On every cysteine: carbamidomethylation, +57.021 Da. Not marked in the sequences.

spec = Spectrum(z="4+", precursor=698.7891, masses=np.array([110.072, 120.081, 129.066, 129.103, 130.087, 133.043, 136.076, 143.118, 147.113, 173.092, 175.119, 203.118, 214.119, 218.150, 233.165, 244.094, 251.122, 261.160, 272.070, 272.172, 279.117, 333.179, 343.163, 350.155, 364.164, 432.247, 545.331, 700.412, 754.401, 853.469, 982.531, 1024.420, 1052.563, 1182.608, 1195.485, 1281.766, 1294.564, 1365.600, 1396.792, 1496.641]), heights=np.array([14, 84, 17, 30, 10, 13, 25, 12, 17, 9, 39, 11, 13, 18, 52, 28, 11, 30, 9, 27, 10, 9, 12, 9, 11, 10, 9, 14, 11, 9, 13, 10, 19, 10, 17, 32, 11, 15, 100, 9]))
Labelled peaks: 110.07 (imm H), 120.08 (imm F), 129.10 (y1-H2O), 130.09 (y1-NH3), 133.04 (imm C(cam)), 136.08 (imm Y), 147.11 (y1), 272.07 (b2-H2O), 350.16 (internal FMA), 364.16 (y3), 1195.49 (y9), 1294.56 (y10), 1365.60 (y11), 1496.64 (y12)
Candidate peptides:
- ECTGEQCGAGVFMAVMEDRHYCGK (0.90)
Error: -0.3 ppm
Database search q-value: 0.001
Precursor neutral mass: 2791.127 Da
Stretches of unproven order: E1-F12, M16-Y21, C22-G23

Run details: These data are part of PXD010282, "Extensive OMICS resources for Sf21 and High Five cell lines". The study's record names Spodoptera frugiperda and Trichoplusia ni. The sample: strain: Sf21; material: cells; extract: tryptic peptides, high pH reversed-phase prefractionated; method: MaxQuant Andromeda peak list, HCD FTMS. The peptides come from proteins digested with trypsin. Charge deconvolution was applied to those fragments whose charge was readable.